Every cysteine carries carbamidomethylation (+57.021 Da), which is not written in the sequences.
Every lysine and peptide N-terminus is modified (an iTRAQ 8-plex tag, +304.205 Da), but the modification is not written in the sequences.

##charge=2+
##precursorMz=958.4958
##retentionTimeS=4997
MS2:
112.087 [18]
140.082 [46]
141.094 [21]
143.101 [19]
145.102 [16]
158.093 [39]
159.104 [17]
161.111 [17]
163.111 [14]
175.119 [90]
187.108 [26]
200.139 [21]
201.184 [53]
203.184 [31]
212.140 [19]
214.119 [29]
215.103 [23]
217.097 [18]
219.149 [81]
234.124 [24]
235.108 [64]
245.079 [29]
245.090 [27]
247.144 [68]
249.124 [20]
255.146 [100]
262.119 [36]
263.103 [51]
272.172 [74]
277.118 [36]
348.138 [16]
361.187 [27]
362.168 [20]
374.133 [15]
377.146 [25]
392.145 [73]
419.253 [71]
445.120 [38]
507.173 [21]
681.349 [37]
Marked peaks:
mz,ion
175.119,y1 +R
272.172,y2 +P
419.253,b1 +N
681.349,b3 +FD
158.093,y1-NH3
255.146,y2-NH3
361.187,int(FVN)
362.168,int(DVF)
374.133,int(DFE-H2O)
392.145,int(DFE)
507.173,int(DFED)
112.087,Imm-R-NH3
Candidate sequences: {"NFDFEDVFVNIPR": "90%"}
Molecular formula: C82[13C]7H130N21[15N]O25
Theoretical neutral mass: 1914.9783 Da
Cleavages seen: 4 of 12
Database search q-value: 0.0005
Protein match: NADH dehydrogenase [ubiquinone] 1 alpha subcomplex subunit 9, mitochondrial (Ndufa9, Q5BK63)
Location: 138-150

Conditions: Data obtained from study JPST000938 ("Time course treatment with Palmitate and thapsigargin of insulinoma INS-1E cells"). The sample comes from Rattus rattus. Conditions of this sample: material: INS-1E insulinoma cells; strain: INS-1E. Protease used: trypsin. Measured on LTQ Orbitrap Velos (HCD).